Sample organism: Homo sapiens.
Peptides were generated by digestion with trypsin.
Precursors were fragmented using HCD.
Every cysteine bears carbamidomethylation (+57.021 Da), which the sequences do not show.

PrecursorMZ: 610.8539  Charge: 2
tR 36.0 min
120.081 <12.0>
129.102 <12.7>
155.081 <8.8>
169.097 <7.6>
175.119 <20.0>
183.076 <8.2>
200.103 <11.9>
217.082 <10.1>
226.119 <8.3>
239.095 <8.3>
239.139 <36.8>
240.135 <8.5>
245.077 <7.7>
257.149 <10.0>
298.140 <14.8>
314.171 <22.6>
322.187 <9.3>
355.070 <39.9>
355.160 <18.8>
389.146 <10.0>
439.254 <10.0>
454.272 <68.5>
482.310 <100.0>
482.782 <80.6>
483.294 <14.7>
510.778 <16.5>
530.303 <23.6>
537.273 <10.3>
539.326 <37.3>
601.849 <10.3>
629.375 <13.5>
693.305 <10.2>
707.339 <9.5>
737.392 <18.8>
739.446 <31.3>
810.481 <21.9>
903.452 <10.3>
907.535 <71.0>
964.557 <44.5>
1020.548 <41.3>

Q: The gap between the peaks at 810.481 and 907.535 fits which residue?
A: Gap: 97.054 | Match: proline (P) | Residue mass: 97.053

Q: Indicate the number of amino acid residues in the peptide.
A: 11 residues.

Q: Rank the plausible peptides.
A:
#1 (ac)-TLGPAEKPPLR [99%]

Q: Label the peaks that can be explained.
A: y_4 = 482.310, y_9++ = 482.782, y_8 = 907.535, y_8++ = 454.272, y_9 = 964.557, y_10++ = 539.326, b_2-H2O = 239.139, y_6 = 739.446, b_3 = 314.171, y_7 = 810.481, y_1 = 175.119, internal GPAE = 355.160, internal PAE = 298.140, p-H2O++ = 601.849, b_2 = 257.149, internal GP = 155.081, internal GPA = 226.119, internal PA = 169.097